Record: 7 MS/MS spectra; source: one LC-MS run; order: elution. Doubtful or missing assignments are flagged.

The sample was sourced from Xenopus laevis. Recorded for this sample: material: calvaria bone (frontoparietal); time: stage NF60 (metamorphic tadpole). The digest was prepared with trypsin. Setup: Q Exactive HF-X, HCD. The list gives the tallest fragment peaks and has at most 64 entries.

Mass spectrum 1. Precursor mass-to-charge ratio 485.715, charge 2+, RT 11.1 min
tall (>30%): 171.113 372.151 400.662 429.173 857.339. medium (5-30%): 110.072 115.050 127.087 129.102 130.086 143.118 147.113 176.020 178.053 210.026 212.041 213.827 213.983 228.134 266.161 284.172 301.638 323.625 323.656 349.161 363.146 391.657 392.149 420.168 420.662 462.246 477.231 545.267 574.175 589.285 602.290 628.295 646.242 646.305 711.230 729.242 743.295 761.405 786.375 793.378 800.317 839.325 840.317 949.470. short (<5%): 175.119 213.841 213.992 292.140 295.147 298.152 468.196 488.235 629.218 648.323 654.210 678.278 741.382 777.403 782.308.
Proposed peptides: not identified

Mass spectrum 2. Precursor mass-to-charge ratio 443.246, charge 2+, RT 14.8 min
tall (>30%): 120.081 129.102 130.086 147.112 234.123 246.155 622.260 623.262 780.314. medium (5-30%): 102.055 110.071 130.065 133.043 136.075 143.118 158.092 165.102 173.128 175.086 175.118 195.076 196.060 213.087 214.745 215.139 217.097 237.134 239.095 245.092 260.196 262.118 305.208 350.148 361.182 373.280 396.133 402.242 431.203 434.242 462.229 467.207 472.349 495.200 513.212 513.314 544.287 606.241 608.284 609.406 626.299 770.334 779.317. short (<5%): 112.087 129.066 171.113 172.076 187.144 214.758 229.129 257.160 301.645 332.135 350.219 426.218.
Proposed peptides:
* EM[Oxidation]HVLIK - high
Modified residues: oxidation on M2
Matched peaks: a_1 at 102.055 | Imm-H at 110.071 | y_1-H2O at 129.102 | y_1-NH3 at 130.086 | y_1 at 147.112 | b_2-CH4SO at 213.087 | y_2 at 260.196 | y_5^2 at 305.208 | b_3-CH4SO at 350.148 | int(HVL) at 350.219 | y_3 at 373.280 | b_3-H2O at 396.133 | parent-H2O^2 at 434.242 | y_4 at 472.349 | b_4-H2O at 495.200 | b_4 at 513.212 | b_5-H2O at 608.284 | y_5 at 609.406 | b_5 at 626.299

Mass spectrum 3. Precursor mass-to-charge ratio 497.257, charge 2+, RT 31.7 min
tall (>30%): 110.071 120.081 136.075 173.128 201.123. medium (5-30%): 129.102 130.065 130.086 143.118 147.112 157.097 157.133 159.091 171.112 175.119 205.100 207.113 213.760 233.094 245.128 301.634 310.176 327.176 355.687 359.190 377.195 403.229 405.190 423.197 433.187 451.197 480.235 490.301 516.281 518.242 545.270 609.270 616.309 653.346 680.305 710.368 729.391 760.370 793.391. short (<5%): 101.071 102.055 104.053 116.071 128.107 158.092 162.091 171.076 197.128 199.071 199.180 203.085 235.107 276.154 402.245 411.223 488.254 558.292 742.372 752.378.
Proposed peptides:
* SIIAWM[Oxidation]EK - high
Modified residues: oxidation on M6
Matched peaks: Imm-E at 102.055 | Imm-M at 104.053 | y_1-H2O at 129.102 | y_1-NH3 at 130.086 | y_1 at 147.112 | Imm-W at 159.091 | a_2 at 173.128 | b_2 at 201.123 | y_2 at 276.154 | y_3-CH4SO at 359.190 | parent-H2O^2 at 488.254 | int(IAWM[Oxidation]) at 518.242 | y_4-CH4SO at 545.270 | y_4 at 609.270 | y_5-CH4SO at 616.309 | y_5 at 680.305 | y_6-CH4SO at 729.391 | y_6 at 793.391

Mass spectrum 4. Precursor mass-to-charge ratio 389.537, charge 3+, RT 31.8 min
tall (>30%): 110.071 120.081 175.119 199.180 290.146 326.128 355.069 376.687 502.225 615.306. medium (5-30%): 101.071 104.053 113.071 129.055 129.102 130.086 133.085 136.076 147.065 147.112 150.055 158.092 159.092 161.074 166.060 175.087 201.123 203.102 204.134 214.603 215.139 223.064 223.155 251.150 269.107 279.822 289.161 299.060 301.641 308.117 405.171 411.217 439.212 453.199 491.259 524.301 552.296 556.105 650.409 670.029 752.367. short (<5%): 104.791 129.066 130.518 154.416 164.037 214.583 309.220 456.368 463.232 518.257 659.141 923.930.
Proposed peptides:
* ILGMHLPDDR - high
Modified residues: none
Matched peaks: Imm-M at 104.053 | Imm-H at 110.071 | y_1-NH3 at 158.092 | y_1 at 175.119 | a_2 at 199.180 | int(HL-CO) at 223.155 | int(HL) at 251.150 | int(MH) at 269.107 | y_2 at 290.146 | int(GMH) at 326.128 | y_6^2 at 376.687 | y_3 at 405.171 | int(LGMH) at 439.212 | int(HLPD) at 463.232 | y_4 at 502.225 | y_9-H2O^2 at 518.257 | a_5 at 524.301 | b_5 at 552.296 | y_5 at 615.306 | y_6 at 752.367

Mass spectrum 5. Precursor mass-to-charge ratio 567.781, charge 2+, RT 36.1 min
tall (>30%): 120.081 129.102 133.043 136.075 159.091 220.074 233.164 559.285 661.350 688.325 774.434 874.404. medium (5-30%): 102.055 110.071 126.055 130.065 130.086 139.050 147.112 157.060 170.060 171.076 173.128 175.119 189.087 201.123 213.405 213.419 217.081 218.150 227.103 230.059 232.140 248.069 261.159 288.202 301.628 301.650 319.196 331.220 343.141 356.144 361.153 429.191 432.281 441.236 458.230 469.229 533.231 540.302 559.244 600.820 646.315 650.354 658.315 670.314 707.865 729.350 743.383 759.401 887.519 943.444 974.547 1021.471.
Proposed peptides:
* IFWETPEGR - very high
Modified residues: none
Matched peaks: Imm-E at 102.055 | Imm-F at 120.081 | Imm-W at 159.091 | y_1 at 175.119 | y_2 at 232.140 | a_2 at 233.164 | b_2 at 261.159 | y_7-NH3^2 at 429.191 | y_5 at 559.285 | y_6-H2O at 670.314 | y_6 at 688.325 | y_7 at 874.404 | y_8 at 1021.471

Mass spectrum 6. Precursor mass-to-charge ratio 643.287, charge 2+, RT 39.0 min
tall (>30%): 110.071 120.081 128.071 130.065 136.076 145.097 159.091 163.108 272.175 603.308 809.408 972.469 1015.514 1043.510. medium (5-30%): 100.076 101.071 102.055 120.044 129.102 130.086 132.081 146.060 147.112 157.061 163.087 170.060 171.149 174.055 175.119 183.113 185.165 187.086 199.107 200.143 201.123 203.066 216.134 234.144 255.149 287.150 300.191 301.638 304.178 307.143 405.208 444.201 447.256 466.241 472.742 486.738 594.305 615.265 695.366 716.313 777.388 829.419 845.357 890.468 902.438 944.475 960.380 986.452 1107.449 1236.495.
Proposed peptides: unidentified

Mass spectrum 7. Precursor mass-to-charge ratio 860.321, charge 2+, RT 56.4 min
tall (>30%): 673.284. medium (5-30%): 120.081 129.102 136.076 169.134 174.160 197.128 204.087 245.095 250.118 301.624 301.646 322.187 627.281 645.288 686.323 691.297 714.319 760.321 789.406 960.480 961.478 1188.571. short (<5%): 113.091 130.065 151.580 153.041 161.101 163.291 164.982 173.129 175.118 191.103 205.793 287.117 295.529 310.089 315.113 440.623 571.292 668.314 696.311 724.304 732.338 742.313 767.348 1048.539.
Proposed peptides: not identified